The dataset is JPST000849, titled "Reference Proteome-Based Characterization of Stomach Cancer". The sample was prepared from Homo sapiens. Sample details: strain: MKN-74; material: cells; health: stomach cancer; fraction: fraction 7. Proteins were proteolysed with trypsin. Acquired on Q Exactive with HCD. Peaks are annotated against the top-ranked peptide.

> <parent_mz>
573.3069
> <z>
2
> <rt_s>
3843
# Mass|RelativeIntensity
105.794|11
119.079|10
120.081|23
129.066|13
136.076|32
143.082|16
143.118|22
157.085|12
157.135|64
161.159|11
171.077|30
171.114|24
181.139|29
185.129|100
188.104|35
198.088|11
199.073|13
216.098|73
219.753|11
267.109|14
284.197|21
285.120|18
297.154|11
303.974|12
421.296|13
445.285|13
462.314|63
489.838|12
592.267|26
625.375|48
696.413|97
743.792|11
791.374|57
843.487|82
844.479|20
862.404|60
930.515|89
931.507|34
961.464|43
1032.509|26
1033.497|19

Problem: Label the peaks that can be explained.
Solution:
  181.139 y1 +R[+6.0201]
  462.314 y4 +PAI
  625.375 y5 +Y
  696.413 y6 +A
  843.487 y7 +F
  930.515 y8 +S
  216.098 b2 +NT
  445.285 y4-NH3
  198.088 b2-H2O
  199.073 b2-NH3
  285.120 b3-H2O
  188.104 a2
  157.135 internal-AI-CO
  185.129 internal-AI
  120.081 immonium F
  136.076 immonium Y

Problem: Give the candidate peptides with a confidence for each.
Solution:
  NTSFAYPAIR[+6.0201] (secure, 99%)

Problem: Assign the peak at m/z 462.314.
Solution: m/z 462.314 is due to y4, that is, the last 4 residues (PAIR), charge 1+.